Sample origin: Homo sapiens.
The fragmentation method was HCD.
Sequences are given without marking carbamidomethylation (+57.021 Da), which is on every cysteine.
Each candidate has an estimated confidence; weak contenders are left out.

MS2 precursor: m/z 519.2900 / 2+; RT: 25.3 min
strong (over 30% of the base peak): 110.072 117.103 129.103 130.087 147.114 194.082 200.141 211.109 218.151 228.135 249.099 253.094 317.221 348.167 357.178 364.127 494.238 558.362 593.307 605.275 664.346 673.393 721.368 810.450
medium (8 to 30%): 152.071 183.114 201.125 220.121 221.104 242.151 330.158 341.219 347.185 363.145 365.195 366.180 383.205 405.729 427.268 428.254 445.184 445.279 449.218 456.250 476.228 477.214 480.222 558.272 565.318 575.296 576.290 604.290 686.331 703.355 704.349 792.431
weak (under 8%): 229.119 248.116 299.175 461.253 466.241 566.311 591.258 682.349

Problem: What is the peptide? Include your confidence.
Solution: VQHDLQVAK
Reliability: 90%

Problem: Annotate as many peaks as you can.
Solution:
147.114	y1
218.151	y2
317.221	y3
445.279	y4
558.362	y5
673.393	y6
810.450	y7
405.729	y7^2
228.135	b2
365.195	b3
480.222	b4
593.307	b5
721.368	b6
129.103	y1-H2O
130.087	y1-NH3
201.125	y2-NH3
427.268	y4-H2O
428.254	y4-NH3
211.109	b2-NH3
347.185	b3-H2O
348.167	b3-NH3
575.296	b5-H2O
703.355	b6-H2O
200.141	a2
229.119	internal DL
242.151	internal LQ
253.094	internal HD
299.175	internal QVA
341.219	internal LQV
357.178	internal DLQ
366.180	internal HDL
456.250	internal DLQV
494.238	internal QHDL
110.072	Imm-H

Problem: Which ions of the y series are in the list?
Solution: y1, y2, y3, y4, y5, y6 and y7.

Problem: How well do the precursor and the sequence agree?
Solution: The deviation from the calculated m/z of 519.2905 is -1.1 ppm.

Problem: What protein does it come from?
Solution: Coiled-coil domain-containing protein 50 (CCDC50, Q8IVM0), residues 52 to 60.